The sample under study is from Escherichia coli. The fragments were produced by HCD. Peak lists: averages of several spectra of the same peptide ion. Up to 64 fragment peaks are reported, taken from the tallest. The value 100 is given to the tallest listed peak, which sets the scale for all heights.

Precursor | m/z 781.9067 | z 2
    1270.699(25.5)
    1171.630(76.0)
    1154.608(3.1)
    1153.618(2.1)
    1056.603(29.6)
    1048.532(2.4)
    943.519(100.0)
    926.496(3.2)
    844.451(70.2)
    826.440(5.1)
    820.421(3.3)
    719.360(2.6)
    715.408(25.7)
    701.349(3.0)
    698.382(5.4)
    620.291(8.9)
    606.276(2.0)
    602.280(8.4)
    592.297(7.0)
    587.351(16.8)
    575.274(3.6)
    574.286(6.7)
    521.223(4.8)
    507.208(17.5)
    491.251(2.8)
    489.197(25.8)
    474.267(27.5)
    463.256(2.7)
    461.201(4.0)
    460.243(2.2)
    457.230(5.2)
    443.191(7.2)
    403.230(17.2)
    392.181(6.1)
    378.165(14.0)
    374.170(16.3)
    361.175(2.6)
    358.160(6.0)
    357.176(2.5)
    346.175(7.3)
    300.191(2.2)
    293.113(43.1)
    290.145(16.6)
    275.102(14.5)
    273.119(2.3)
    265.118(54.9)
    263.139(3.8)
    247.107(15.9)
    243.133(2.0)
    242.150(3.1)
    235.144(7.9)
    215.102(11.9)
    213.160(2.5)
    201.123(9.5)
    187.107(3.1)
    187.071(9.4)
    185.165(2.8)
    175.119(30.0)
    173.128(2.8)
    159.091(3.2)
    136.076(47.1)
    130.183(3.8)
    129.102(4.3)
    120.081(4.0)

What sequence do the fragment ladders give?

With m/z 781.9067 and charge 2+, the precursor has a neutral mass of 1561.799 Da.

y series from the C-terminal end, starting value H2O + H+ (19.018):
y1 175.119: +156.101 = R
y2 290.145: +115.026 = D
y3 403.230: +113.085 = L/I
y4 474.267: +71.037 = A
y5 587.351: +113.084 = L/I
y6 715.408: +128.057 = Q
y7 844.451: +129.043 = E
y8 943.519: +99.068 = V
y9 1056.603: +113.084 = L/I
y10 1171.630: +115.027 = D
y11 1270.699: +99.069 = V
From the last y ion up to MH+: 292.11 = a gap that fits E + Y (order open)

We read the b series from the N-terminus, starting from a proton (1.007):
b2 293.113: +292.106 = a gap that fits E + Y (order open)
b3 392.181: +99.068 = V
b4 507.208: +115.027 = D
b5 620.291: +113.083 = L/I
b6 719.360: +99.069 = V

Putting the steps together: (292.106 Da)VDLVEQLALDR. This is not a full sequence. I and L are not distinguished.

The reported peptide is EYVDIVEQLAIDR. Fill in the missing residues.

292.106 = EY (calculated 292.106)
Total: 1561.799 Da calculated, 1561.799 Da from the precursor.

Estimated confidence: 0.99
Annotated peaks: 943.519 is y8, 1171.630 is y10, 844.451 is y7, 265.118 is a2, 136.076 is immonium Y, 293.113 is b2, 175.119 is y1, 1056.603 is y9, 474.267 is y4, 489.197 is b4-H2O, 715.408 is y6, 1270.699 is y11, 507.208 is b4, 403.230 is y3, 587.351 is y5, 290.145 is y2, 374.170 is b3-H2O, 275.102 is b2-H2O, 378.165 is YVD internal, 215.102 is VD internal, 620.291 is b5, 602.280 is b5-H2O, 235.144 is YV-CO internal, 592.297 is a5, 392.181 is b3, 698.382 is y6-NH3, 457.230 is DIVE internal, 826.440 is y7-H2O, 263.139 is YV internal, 926.496 is y8-NH3, 1154.608 is y10-NH3, 187.107 is VD-CO internal, 242.150 is QL internal, 701.349 is b6-H2O, 491.251 is YVDI internal, 185.165 is IV-CO internal, 463.256 is y8-H2O^2+, 719.360 is b6, 213.160 is IV internal, 357.176 is VEQ internal, 273.119 is y2-NH3, 1153.618 is y10-H2O